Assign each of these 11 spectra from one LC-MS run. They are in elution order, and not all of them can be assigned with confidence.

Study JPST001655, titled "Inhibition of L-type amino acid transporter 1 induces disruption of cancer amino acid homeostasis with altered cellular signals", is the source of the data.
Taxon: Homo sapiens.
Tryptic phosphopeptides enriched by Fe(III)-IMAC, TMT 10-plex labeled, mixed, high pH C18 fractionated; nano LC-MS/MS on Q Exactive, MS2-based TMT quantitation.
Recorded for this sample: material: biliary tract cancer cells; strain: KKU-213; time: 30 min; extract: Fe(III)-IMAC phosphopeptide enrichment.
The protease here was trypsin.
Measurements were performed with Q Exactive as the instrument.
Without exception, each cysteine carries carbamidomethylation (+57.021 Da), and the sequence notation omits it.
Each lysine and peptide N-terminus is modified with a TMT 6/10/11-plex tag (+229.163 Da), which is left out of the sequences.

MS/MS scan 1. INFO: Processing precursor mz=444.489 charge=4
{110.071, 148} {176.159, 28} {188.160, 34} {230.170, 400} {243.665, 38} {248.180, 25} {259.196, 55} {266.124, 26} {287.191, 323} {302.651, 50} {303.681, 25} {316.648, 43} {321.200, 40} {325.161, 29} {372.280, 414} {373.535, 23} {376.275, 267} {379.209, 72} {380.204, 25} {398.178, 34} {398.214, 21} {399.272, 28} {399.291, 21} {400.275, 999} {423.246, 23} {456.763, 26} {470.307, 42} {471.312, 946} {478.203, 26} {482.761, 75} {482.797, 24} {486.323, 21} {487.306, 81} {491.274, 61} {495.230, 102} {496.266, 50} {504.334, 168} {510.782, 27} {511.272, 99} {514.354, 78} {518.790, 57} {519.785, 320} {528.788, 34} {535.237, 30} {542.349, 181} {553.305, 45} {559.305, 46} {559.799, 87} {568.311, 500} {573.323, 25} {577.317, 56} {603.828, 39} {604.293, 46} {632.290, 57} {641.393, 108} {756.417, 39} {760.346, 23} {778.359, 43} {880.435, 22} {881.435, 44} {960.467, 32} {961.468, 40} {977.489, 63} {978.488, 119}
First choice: GLAAPGS[Phospho]RDHQK
Est. probability: 0.99
Theoretical neutral mass: 1773.9293 Da; Matched intensity: 75%; Species: Homo sapiens; Neutral mass: 1773.927 Da; Order not fixed by the main ion series: P5-S7
Annotated peaks:
110.071: imm. H
230.170: cleaved tag
259.196: a1+
266.124: int HQ
287.191: b1+
321.200: y3++
372.280: a2+
376.275: y1+
400.275: b2+
456.763: y5++
471.312: b3+
486.323: y2-H2O+
487.306: y2-NH3+
491.274: y6-H3PO4++
504.334: y2+
514.354: a4+
518.790: b9-H3PO4++
519.785: y7-H3PO4++
542.349: b4+
568.311: y8-H3PO4++
603.828: y9-H3PO4++
641.393: y3+
756.417: y4+

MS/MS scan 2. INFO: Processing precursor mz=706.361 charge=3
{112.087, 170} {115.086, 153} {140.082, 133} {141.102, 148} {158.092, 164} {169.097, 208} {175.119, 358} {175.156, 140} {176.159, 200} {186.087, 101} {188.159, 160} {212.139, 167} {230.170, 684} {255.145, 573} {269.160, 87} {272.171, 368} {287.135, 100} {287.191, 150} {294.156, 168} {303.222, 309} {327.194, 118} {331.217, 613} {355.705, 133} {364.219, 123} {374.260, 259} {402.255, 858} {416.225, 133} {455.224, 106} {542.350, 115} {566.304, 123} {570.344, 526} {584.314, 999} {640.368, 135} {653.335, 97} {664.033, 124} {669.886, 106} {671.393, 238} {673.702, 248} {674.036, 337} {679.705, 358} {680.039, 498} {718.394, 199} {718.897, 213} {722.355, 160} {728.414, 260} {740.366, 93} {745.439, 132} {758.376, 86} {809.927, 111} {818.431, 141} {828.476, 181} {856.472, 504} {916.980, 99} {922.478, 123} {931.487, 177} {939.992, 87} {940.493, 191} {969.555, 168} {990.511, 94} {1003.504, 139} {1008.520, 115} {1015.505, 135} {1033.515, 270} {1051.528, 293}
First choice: TAPATGQLPGRSS[Phospho]PAGSPR
Est. probability: 0.95
Theoretical neutral mass: 2116.0629 Da; Matched intensity: 66%; Species: Homo sapiens; Neutral mass: 2116.061 Da; Order not fixed by the main ion series: P3-A4, P9-R11, S12-S13, P14-A15, G16-S17
Annotated peaks:
112.087: imm. R-NH3
141.102: int AP-CO
158.092: y1-NH3+
169.097: int AP
175.119: y1+
186.087: int GQ
230.170: cleaved tag
255.145: y2-NH3+
272.171: y2+
287.135: int TGQ
303.222: a1+
331.217: b1+
374.260: a2+
402.255: b2+
416.225: y4+
455.224: int PATGQ
542.350: a4+
566.304: y6-H2O+
570.344: b4+
584.314: y6+
640.368: b11++
653.335: y7-H3PO4+
671.393: b5+
673.702: prec-H3PO4+++
674.036: prec-H3PO4+++ isotope
718.394: b13-H3PO4++
718.897: b13-H3PO4++ isotope
728.414: b6+
740.366: y8-H3PO4+
758.376: b13-H2O++
828.476: a7+
856.472: b7+
969.555: b8+

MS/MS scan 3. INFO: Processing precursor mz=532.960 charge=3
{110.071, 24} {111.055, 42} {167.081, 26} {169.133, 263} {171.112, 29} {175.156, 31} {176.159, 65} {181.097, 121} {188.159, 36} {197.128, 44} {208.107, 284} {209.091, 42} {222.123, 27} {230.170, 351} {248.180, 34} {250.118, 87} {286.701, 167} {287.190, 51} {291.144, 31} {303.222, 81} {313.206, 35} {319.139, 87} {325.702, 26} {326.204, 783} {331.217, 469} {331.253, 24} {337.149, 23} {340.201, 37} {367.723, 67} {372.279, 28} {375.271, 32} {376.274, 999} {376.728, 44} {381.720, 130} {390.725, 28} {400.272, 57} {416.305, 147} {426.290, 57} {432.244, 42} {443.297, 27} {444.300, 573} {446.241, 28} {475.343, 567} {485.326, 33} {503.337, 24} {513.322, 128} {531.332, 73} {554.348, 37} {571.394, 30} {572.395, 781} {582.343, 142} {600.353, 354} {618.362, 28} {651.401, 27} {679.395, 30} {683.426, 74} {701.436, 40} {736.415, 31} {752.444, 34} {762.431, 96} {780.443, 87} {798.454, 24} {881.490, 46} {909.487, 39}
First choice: TLSS[Phospho]PTEPVK
Est. probability: 0.80
Not ruled out: TLSSPT[Phospho]EPVK - 0.20
Same sequence; the site is what is uncertain.
Species: Homo sapiens; Neutral mass: 1595.858 Da
Annotated peaks (top candidate):
169.133: int PV-CO
197.128: int PV
230.170: cleaved tag
286.701: y3++
303.222: a1+
331.217: b1+
376.274: y1+
416.305: a2+
426.290: b2-H2O+
444.300: b2+
475.343: y2+
503.337: a3+
513.322: b3-H2O+
531.332: b3+
572.395: y3+
600.353: b4-H3PO4+
683.426: y4-H2O+
701.436: y4+
798.454: b6-H3PO4+

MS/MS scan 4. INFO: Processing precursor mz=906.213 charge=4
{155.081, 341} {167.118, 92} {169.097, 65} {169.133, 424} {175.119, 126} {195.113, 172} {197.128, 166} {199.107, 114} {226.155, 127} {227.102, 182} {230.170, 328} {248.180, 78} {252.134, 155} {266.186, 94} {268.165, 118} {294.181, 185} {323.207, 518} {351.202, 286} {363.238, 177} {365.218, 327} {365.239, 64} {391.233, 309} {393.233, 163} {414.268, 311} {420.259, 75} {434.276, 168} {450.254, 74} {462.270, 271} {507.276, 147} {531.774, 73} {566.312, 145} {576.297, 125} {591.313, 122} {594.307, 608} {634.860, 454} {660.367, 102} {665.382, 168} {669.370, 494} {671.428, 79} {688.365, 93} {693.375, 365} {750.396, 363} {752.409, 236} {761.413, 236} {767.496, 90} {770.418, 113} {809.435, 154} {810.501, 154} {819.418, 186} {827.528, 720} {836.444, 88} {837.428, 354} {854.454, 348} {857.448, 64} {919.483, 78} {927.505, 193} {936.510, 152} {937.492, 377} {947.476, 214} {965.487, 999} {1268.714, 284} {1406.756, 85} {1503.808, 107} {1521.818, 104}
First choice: YGGSVGSQPPPVAPEPGPVPSS[Phospho]PSQEPPTKR
Est. probability: 0.95
Theoretical neutral mass: 3620.8282 Da; Matched intensity: 79%; Species: Homo sapiens; Neutral mass: 3620.823 Da; Order not fixed by the main ion series: P9-S22, P23-E26, P27-K30
Annotated peaks:
155.081: int PG
167.118: int PP-CO
169.097: int AP
169.133: int PV-CO
175.119: y1+
195.113: int PP
197.128: int PV
199.107: int PT
227.102: int PE
230.170: cleaved tag
252.134: int PGP
268.165: int PVA
294.181: int PPV
351.202: int PGPV
365.218: int PPVA
365.239: a1+
391.233: int PPPV
393.233: b1+
414.268: y5++
450.254: b2+
462.270: int PPPVA
507.276: b3+
566.312: a4+
576.297: b4-H2O+
591.313: int PPVAPE
594.307: b4+
634.860: y9++
665.382: a5+
669.370: y10-H3PO4++
693.375: b5+
750.396: b6+
761.413: y12-H3PO4++
809.435: a7+
810.501: y5-NH3+
819.418: b7-H2O+
827.528: y5+
837.428: b7+
936.510: y16-H3PO4++
937.492: a8+
947.476: b8-H2O+
965.487: b8+
1268.714: y9+
1521.818: y12-H3PO4+

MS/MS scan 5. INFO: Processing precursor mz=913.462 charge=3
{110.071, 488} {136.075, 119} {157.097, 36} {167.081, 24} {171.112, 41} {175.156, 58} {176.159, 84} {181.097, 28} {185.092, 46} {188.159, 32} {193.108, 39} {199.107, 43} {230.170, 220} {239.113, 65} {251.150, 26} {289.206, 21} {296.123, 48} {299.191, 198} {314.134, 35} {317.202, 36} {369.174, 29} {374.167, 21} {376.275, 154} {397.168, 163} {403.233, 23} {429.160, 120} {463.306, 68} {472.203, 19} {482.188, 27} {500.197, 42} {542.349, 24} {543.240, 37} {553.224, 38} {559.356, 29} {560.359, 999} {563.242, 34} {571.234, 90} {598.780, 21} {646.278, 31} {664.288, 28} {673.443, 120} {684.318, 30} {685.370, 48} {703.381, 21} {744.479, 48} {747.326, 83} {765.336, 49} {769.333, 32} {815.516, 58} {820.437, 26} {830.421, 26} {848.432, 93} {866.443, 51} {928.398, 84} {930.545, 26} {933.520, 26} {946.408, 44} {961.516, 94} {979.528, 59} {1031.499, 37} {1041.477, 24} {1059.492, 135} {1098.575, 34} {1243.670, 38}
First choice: S[Phospho]PSTTYLHTPTPSEDAAIPSK
Est. probability: 0.98
Theoretical neutral mass: 2737.3617 Da; Matched intensity: 79%; Species: Homo sapiens; Neutral mass: 2737.364 Da; Order not fixed by the main ion series: P2-Y6, T9-T11, P12-E14
Annotated peaks:
110.071: imm. H
136.075: imm. Y
157.097: int PS-CO
167.081: int PS-H2O
171.112: int TP-CO
181.097: int TP-H2O
185.092: int PS
199.107: int TP
230.170: cleaved tag
239.113: int HT
251.150: int LH
296.123: int PSE-H2O
314.134: int PSE
369.174: a1+
376.275: y1+
397.168: b1+
429.160: int PSED
463.306: y2+
500.197: int PSEDA
542.349: y3-H2O+
560.359: y3+
563.242: b3-H2O+
571.234: int PSEDAA
598.780: b8++
664.288: b4-H2O+
673.443: y4+
685.370: b5-H3PO4+
744.479: y5+
765.336: b5-H2O+
815.516: y6+
848.432: b6-H3PO4+
928.398: b6-H2O+
930.545: y7+
946.408: b6+
961.516: b7-H3PO4+
1031.499: a7+
1041.477: b7-H2O+
1059.492: b7+
1098.575: b8-H3PO4+
1243.670: y10+

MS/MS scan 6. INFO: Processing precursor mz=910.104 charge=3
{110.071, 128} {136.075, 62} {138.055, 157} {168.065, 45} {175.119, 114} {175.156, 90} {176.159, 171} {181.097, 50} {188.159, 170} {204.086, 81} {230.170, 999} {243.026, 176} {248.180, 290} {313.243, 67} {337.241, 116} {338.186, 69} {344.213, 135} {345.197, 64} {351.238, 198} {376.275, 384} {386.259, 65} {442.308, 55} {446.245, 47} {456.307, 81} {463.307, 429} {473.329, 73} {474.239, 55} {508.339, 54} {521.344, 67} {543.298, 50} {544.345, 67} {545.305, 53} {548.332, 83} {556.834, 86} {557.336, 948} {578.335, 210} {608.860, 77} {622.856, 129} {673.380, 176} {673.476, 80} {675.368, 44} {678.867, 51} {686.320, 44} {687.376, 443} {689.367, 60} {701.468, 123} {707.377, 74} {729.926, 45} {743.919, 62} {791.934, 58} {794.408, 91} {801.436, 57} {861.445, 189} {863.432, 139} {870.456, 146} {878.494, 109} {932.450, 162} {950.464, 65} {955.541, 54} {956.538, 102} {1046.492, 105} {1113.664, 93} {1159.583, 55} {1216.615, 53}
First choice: NKPLSDMELNS[Phospho]S[Phospho]SEDSK
Est. probability: 0.80
Not ruled out: NKPLSDMELNS[Phospho]SS[Phospho]EDSK - 0.10
Same sequence; the site is what is uncertain.
Species: Homo sapiens; Neutral mass: 2727.290 Da
Annotated peaks (top candidate):
230.170: cleaved tag
344.213: b1+
351.238: b2++
376.275: y1+
456.307: b4++
463.307: y2+
548.332: b6-H2O++
557.336: b6++
578.335: y3+
622.856: b7++
673.476: a2+
678.867: b8-NH3++
687.376: b8++
689.367: y4-H2O+
701.468: b2+
707.377: y4+
743.919: b9++
791.934: b10-H2O++
794.408: y5+
863.432: y6-H3PO4+
1113.664: b6+

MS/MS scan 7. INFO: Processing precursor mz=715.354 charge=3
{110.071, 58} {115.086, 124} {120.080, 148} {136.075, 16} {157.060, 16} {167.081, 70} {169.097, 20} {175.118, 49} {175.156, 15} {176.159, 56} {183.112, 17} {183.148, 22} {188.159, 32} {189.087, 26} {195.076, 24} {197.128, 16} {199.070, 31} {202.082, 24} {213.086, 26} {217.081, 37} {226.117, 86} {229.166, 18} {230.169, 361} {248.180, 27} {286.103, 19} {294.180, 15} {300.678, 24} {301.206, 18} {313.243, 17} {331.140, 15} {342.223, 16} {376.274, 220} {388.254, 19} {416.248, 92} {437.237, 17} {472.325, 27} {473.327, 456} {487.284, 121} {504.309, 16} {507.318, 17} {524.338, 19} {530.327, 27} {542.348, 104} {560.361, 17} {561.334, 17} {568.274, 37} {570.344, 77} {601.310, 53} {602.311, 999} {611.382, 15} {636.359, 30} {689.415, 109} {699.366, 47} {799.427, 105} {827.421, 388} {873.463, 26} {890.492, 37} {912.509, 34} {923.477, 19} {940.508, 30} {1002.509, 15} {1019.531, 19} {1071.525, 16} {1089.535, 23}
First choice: WADPQISESNFS[Phospho]PK
Est. probability: 0.85
Not ruled out: WADPQISES[Phospho]NFSPK - 0.10
Same sequence; the site is what is uncertain.
Theoretical neutral mass: 2143.0393 Da; Matched intensity: 75%; Species: Homo sapiens; Neutral mass: 2143.040 Da; Order not fixed by the main ion series: S7-S12
Annotated peaks (top candidate):
120.080: imm. F
189.087: int SE-CO
199.070: int SE-H2O
202.082: int SN
213.086: int DP
217.081: int SE
226.117: int PQ
230.169: cleaved tag
376.274: y1+
388.254: a1+
416.248: b1+
473.327: y2+
487.284: b2+
542.348: y3-H3PO4+
602.311: b3+
689.415: y4-H3PO4+
699.366: b4+
799.427: a5+
827.421: b5+
890.492: y6-H3PO4+
912.509: a6+
923.477: b6-NH3+
940.508: b6+
1019.531: y7-H3PO4+

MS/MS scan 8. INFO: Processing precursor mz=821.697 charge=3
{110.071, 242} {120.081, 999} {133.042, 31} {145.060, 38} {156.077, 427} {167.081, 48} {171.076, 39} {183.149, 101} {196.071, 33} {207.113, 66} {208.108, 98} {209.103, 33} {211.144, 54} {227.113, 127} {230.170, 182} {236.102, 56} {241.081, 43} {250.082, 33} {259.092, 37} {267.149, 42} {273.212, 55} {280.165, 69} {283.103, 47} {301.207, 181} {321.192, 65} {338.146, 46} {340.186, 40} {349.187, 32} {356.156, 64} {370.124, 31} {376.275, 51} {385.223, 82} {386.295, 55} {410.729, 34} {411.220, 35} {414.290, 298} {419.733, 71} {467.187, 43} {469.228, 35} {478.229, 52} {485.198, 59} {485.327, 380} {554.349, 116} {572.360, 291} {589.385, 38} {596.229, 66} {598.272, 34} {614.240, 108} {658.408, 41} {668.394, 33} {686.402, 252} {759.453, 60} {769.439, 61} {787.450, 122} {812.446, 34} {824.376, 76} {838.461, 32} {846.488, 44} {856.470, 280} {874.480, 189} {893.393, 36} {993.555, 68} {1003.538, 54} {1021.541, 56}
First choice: ALASNTSFFSGCS[Phospho]PIEEEAH
Est. probability: 0.85
Not ruled out: ALASNTSFFS[Phospho]GCSPIEEEAH - 0.15
Same sequence; the site is what is uncertain.
Theoretical neutral mass: 2462.0664 Da; Matched intensity: 84%; Neutral mass: 2462.069 Da; Order not fixed by the main ion series: F9-S13, P14-I15
Annotated peaks (top candidate):
110.071: imm. H
120.081: imm. F
133.042: imm. C(cam)
145.060: int SG
156.077: y1+
183.149: int PI-CO
209.103: y2-H2O+
211.144: int PI
227.113: y2+
230.170: cleaved tag
241.081: int EE-H2O
259.092: int EE
273.212: a1+
301.207: b1+
338.146: y3-H2O+
340.186: int PIE
356.156: y3+
386.295: a2+
414.290: b2+
467.187: y4-H2O+
469.228: int PIEE
485.198: y4+
485.327: b3+
554.349: b4-H2O+
572.360: b4+
596.229: y5-H2O+
598.272: int PIEEE
614.240: y5+
658.408: a5+
668.394: b5-H2O+
686.402: b5+
759.453: a6+
769.439: b6-H2O+
787.450: b6+
824.376: y7+
846.488: a7+
856.470: b7-H2O+
874.480: b7+
893.393: y8-H3PO4+
993.555: a8+
1003.538: b8-H2O+
1021.541: b8+

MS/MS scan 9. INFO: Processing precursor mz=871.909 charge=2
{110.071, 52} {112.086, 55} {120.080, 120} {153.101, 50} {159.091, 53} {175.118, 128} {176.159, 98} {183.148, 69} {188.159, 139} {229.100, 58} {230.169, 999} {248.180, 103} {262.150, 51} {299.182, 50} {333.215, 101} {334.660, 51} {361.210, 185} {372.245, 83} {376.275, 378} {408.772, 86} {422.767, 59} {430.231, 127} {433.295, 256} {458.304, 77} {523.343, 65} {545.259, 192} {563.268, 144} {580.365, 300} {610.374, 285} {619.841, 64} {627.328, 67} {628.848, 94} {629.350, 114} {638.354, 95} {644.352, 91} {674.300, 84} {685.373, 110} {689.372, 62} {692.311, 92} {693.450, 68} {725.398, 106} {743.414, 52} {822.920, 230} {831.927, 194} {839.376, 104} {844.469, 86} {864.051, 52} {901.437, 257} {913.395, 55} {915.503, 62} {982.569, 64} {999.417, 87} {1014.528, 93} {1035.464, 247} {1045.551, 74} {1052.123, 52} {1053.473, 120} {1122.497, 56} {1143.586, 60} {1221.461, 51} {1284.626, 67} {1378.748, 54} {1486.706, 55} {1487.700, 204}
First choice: MS[Phospho]DEFVDSFK
Est. probability: 0.95
Theoretical neutral mass: 1741.8040 Da; Matched intensity: 41%; Species: Homo sapiens; Neutral mass: 1741.803 Da; Order not fixed by the main ion series: S2-V6
Annotated peaks:
120.080: imm. F
230.169: cleaved tag
333.215: a1+
361.210: b1+
376.275: y1+
430.231: b2-H3PO4+
523.343: y2+
545.259: b3-H3PO4+
610.374: y3+
674.300: b4-H3PO4+
725.398: y4+
822.920: prec-H3PO4++
1035.464: b7-H3PO4+
1122.497: b8-H3PO4+
1284.626: y9-H3PO4+

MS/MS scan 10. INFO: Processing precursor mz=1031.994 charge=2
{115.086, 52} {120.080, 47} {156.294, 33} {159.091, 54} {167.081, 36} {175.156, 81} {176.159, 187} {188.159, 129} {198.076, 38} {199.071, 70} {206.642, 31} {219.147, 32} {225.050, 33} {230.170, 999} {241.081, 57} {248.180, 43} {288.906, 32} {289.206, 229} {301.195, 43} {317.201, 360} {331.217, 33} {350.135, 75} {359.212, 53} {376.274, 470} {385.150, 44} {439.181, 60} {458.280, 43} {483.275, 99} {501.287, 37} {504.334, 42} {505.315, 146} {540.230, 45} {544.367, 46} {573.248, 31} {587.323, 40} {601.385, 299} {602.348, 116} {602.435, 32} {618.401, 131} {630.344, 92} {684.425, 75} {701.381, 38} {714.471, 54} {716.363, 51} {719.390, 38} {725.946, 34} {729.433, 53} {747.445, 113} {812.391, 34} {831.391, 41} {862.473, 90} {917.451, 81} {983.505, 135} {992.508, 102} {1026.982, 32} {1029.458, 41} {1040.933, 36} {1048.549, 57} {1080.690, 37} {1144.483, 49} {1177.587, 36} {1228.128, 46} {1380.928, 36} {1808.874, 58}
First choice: SPSFAS[Phospho]EWDEIEK
Est. probability: 0.98
Theoretical neutral mass: 2061.9702 Da; Matched intensity: 54%; Species: Homo sapiens; Neutral mass: 2061.973 Da; Order not fixed by the main ion series: P2-S3, F4-A5
Annotated peaks:
120.080: imm. F
159.091: imm. W
230.170: cleaved tag
289.206: a1+
317.201: b1+
376.274: y1+
483.275: b3-H2O+
501.287: b3+
505.315: y2+
618.401: y3+
630.344: b4-H2O+
701.381: b5-H2O+
719.390: b5+
729.433: y4-H2O+
747.445: y4+
862.473: y5+
917.451: b7-H3PO4+
1048.549: y6+
1177.587: y7+

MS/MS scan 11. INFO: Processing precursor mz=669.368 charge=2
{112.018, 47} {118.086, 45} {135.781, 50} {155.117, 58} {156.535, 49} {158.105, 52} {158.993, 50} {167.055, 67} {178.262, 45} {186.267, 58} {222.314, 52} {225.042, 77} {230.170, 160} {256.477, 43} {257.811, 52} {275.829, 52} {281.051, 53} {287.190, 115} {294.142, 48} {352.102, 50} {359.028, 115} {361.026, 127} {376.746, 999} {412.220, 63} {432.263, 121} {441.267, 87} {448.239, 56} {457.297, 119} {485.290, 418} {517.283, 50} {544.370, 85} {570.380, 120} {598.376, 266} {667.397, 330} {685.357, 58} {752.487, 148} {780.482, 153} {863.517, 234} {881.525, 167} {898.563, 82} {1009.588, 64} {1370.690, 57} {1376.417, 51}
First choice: GPTIS[Phospho]LTQIV
Est. probability: 0.85
Not ruled out: GPTISLT[Phospho]QIV - 0.15
Same sequence; the site is what is uncertain.
Theoretical neutral mass: 1336.7206 Da; Matched intensity: 38%; Species: Homo sapiens; Neutral mass: 1336.721 Da; Order not fixed by the main ion series: P2-T3, S5-I9
Annotated peaks (top candidate):
118.086: y1+
230.170: cleaved tag
287.190: b1+
457.297: a3+
485.290: b3+
570.380: a4+
598.376: b4+
667.397: b5-H3PO4+
780.482: b6-H3PO4+
881.525: b7-H3PO4+
1009.588: b8-H3PO4+